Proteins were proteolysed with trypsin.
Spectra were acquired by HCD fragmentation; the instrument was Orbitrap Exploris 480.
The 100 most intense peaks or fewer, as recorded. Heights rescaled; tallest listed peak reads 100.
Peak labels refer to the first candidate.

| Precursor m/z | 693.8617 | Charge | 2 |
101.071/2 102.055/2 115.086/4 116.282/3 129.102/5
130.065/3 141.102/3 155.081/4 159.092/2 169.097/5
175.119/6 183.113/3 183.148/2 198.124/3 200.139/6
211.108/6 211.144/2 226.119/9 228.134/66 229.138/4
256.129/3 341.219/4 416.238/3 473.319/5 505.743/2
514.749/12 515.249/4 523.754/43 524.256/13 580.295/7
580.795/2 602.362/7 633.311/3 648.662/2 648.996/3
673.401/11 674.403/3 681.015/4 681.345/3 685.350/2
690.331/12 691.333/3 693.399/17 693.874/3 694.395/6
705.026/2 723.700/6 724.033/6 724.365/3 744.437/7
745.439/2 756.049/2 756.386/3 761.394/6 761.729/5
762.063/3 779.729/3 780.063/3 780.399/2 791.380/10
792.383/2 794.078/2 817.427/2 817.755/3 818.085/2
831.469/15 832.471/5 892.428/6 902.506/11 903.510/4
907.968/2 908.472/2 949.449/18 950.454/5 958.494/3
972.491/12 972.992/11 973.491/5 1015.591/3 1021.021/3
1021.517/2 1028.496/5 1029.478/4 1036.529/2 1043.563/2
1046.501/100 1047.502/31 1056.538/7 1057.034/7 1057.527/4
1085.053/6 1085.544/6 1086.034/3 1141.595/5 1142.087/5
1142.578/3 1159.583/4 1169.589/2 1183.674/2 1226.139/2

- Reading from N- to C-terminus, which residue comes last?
  That is arginine (R).

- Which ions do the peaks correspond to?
  y_1 +R: 175.119
y_5: 633.311
y_6 +G: 690.331
y_7 +T: 791.380
y_8 +T: 892.428
y_9 +G: 949.449
y_10 +P: 1046.501
y_10^2: 523.754
y_11 +I: 1159.583
y_11^2: 580.295
b_2 +LN: 228.134
b_3 +I: 341.219
y_10-18: 1028.496
y_10-17: 1029.478
y_10-18^2: 514.749
b_2-17: 211.108
a_2: 200.139
parent-17^2: 685.350
internal PG: 155.081
internal PGT: 256.129
immonium W: 159.092
b_2 iso1: 229.138
y_10-18^2 iso1: 515.249
y_10^2 iso1: 524.256
y_11^2 iso1: 580.795
y_6 iso1: 691.333
y_7 iso1: 792.383
y_9 iso1: 950.454
y_10 iso1: 1047.502

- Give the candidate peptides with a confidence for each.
  LNIPGTTGGTNWR (prob. 0.99)
Likely co-fragmented peptide: IPQPVIRTDAEAPHRPSTWEPALASAAEAVKR (5+, m/z 693.78): b_2 211.144, y_4 473.319, y_5 602.362, y_6 673.401, y_7 744.437, y_8 831.469, y_9 902.506, y_10 1015.591, y_12 1183.674